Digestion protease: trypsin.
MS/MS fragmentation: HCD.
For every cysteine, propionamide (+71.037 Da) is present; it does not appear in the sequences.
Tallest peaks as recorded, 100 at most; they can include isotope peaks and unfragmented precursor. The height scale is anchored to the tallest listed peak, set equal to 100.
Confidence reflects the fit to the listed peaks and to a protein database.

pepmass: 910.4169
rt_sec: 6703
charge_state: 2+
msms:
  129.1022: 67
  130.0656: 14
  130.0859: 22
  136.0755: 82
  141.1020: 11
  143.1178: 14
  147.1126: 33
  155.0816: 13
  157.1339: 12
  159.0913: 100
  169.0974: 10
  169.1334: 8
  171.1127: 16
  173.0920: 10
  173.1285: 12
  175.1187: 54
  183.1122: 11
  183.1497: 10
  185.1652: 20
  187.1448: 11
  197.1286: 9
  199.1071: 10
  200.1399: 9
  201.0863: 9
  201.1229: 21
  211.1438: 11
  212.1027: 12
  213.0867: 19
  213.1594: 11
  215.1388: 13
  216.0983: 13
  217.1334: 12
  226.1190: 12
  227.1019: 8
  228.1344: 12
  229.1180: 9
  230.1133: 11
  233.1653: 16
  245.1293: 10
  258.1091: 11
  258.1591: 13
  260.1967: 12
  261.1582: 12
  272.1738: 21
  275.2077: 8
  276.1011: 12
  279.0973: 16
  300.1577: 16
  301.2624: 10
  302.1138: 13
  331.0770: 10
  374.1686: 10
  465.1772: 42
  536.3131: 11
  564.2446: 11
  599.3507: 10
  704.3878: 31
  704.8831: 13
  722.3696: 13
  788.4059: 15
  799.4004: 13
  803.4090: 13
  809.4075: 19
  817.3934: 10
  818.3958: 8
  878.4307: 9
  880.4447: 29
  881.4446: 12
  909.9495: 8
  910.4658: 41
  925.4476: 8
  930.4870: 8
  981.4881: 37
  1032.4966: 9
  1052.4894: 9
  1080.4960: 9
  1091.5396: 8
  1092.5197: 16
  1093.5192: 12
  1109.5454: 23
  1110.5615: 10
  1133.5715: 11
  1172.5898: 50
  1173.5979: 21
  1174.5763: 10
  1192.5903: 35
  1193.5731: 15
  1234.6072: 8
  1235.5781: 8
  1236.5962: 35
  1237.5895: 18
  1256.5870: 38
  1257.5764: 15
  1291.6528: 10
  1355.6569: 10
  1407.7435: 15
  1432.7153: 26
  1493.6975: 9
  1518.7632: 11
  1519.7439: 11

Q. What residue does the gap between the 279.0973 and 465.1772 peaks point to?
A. That is a gap of 186.0799, so it matches tryptophan (W) (residue mass 186.0793).

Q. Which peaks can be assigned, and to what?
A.
mz,ion
129.1022,y1-H2O
130.0859,y1-NH3
136.0755,imm. Y
147.1126,y1
159.0913,imm. W
212.1027,internal ASA-H2O
230.1133,internal ASA
260.1967,y2
279.0973,b2
465.1772,b3
536.3131,y4
564.2446,b4
722.3696,y6
809.4075,y7
880.4447,y8
881.4446,y8 13C
981.4881,y9
1091.5396,y10-H2O
1092.5197,y10-NH3
1093.5192,y10-NH3 13C
1109.5454,y10
1192.5903,y11-CH4SO
1256.5870,y11
1291.6528,y12-CH4SO
1355.6569,y12

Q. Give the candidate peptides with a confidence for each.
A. YDWVM[Oxidation]QTASADEFLK
Confidence: high
Other contenders: n/a

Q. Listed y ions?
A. y1, y2, y4, y6, y7, y8, y9, y10, y11 and y12.